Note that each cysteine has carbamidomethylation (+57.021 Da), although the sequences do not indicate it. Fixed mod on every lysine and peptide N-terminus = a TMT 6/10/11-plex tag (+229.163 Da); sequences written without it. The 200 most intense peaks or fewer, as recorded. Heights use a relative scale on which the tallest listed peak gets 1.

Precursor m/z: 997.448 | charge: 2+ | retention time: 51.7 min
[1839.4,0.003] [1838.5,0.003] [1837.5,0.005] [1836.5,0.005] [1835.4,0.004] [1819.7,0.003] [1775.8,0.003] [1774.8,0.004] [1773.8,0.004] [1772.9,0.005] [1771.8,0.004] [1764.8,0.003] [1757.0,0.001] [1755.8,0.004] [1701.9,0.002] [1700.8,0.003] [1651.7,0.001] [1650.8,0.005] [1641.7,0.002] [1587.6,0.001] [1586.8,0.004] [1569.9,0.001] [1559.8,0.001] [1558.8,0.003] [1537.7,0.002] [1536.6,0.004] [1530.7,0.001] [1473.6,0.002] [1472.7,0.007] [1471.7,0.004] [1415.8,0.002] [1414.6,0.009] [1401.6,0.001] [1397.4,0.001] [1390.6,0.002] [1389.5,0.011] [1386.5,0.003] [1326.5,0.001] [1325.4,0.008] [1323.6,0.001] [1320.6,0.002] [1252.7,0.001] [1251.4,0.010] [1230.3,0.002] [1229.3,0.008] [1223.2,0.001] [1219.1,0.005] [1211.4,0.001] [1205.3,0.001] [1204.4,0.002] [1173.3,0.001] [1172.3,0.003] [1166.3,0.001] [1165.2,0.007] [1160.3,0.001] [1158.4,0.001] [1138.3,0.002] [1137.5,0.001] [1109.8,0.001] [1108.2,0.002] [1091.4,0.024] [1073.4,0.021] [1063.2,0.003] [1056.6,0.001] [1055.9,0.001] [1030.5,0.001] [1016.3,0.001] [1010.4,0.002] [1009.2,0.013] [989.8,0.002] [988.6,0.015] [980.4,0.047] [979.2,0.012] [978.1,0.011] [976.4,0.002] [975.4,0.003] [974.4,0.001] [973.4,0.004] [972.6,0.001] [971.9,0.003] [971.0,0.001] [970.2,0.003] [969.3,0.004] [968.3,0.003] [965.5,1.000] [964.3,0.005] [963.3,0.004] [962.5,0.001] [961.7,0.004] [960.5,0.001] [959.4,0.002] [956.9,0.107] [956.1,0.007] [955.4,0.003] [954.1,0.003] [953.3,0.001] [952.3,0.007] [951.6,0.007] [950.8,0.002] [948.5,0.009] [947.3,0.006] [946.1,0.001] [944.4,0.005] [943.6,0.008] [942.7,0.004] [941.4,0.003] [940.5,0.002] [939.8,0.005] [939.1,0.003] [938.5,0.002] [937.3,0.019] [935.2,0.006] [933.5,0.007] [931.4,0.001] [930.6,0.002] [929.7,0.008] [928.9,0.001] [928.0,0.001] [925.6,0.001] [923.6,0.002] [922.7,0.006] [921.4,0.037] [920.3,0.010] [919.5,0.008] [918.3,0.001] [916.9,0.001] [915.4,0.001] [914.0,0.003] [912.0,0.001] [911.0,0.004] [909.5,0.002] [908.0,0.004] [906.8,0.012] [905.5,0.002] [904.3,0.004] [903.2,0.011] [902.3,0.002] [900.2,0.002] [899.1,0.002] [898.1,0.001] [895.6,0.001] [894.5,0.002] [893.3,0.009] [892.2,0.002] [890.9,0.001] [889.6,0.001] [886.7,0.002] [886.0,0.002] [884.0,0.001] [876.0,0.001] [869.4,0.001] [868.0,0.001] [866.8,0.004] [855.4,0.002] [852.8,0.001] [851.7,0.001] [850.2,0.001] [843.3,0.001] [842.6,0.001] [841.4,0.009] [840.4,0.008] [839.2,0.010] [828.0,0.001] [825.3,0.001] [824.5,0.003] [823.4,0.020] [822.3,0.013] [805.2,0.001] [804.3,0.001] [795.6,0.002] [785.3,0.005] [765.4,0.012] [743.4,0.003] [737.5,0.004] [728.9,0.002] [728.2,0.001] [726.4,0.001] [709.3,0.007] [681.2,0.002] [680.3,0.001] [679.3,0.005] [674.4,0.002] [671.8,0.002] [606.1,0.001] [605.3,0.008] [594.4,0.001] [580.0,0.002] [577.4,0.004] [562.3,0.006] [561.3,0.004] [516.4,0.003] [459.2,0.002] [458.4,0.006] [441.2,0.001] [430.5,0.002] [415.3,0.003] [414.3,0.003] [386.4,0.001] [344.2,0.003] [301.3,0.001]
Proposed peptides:
1) NNFCGVGICYGSM(+15.99)NR | 90%
Elemental formula: C79[13C]4H129N24[15N]O26S3
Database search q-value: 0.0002
Species: Homo sapiens
Stretches of unproven order: N1-V6, G7-I8, C9-R15
Fragment annotation: b6 921.4 | b8 1091.4

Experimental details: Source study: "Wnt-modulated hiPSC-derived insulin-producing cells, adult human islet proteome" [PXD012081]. The origin of the sample is Homo sapiens. Experimental condition: run type: fraction series; material: hiPSC-derived pancreatic endocrine cells and adult pancreatic islets (mixed in TMT pool); extract: basic pH reversed-phase peptide fraction. Protein digestion was performed with trypsin. The fragmentation method was CID, and the measurements were made on Orbitrap Fusion. Fragment masses are of low resolution, good to about 0.5 m/z.